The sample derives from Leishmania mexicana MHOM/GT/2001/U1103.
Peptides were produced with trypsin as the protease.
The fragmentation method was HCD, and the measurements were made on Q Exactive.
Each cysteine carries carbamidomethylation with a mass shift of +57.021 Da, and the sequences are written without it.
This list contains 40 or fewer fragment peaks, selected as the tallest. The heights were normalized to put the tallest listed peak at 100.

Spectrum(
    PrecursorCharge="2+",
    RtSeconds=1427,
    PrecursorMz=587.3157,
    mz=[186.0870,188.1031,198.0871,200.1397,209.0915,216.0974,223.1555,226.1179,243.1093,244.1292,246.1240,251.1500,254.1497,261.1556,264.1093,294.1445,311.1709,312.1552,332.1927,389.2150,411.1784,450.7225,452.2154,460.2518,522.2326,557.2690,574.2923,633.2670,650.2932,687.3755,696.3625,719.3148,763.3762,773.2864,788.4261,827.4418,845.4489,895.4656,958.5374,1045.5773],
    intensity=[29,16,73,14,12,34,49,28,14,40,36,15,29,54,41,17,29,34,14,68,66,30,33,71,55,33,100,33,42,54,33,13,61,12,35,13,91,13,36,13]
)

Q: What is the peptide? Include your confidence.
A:
#1 QSLGTINAGANK (99%)

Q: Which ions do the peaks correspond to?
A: 186.0870 [NA internal], 188.1031 [a2], 198.0871 [b2-H2O], 216.0974 [b2], 243.1093 [NAG internal], 244.1292 [y2-NH3], 261.1556 [y2], 311.1709 [b3-H2O], 312.1552 [b3-NH3], 332.1927 [y3], 389.2150 [y4], 460.2518 [y5], 557.2690 [y6-NH3], 574.2923 [y6], 687.3755 [y7], 696.3625 [b7-H2O], 788.4261 [y8], 827.4418 [y9-H2O], 845.4489 [y9], 895.4656 [b10-H2O], 958.5374 [y10]

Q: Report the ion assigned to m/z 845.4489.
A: The peak at m/z 845.4489 belongs to y9, i.e. the last 9 residues (GTINAGANK), charge 1+.

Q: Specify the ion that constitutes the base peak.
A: Ion y6 is the peak at m/z 574.2923: the last 6 residues (NAGANK), charge 1+.